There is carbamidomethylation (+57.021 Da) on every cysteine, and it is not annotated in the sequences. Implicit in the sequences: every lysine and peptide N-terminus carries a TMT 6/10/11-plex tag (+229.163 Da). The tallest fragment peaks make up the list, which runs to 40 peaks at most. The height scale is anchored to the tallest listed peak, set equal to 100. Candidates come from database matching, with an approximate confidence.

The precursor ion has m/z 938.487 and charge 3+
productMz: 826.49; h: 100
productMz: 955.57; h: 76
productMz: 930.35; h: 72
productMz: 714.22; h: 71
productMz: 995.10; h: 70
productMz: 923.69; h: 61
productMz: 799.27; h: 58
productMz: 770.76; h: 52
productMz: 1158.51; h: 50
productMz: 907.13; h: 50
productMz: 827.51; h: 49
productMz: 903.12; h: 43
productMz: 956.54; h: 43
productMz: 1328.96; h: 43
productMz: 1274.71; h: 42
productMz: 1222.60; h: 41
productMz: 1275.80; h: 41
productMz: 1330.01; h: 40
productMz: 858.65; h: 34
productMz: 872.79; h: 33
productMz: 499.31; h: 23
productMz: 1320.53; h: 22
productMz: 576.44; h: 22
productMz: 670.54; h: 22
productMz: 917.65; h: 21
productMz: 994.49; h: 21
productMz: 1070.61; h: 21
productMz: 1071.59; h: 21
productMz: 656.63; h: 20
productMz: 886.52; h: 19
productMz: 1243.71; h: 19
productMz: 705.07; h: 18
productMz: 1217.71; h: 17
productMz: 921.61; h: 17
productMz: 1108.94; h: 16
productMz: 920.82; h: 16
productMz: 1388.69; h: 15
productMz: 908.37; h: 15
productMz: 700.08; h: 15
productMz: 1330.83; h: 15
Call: VLRPPGGGS(+27.99)NFSLGFDEPTEQPVR
P(correct): 20%
Other possibilities: VLRPPGGGSNFS(+27.99)LGFDEPTEQPVR (15%)
Localization is not certain.
Measured neutral mass: 2812.439 Da
Matched peaks (best match): y4 499.31, b11++ 670.54, b12-H2O++ 705.07, b12++ 714.22, b13++ 770.76, b14++ 799.27, y7 826.49, y7 isotope 827.51, b15++ 872.79, b16++ 930.35, y8 955.57, y8 isotope 956.54, b17++ 994.49, y9 1070.61, y21++ 1108.94, b20++ 1158.51, y10 1217.71, b21++ 1222.60, y11 1274.71, y11 isotope 1275.80, b23++ 1320.53

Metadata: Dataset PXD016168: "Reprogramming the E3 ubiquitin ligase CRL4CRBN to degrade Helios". Taxonomy: Homo sapiens. Experimental condition: run type: fraction series; strain: Jurkat; material: cells; health: T-cell acute lymphoblastic leukemia cell line; time: 4 hours; tmt channels: vehicle (DMSO) x3, ALV1 1 µM, ALV2 1 µM; fraction: 21. Proteins were cut into peptides with trypsin. These are CID spectra acquired on Orbitrap Fusion Lumos. Fragment m/z values are accurate only to about 0.5.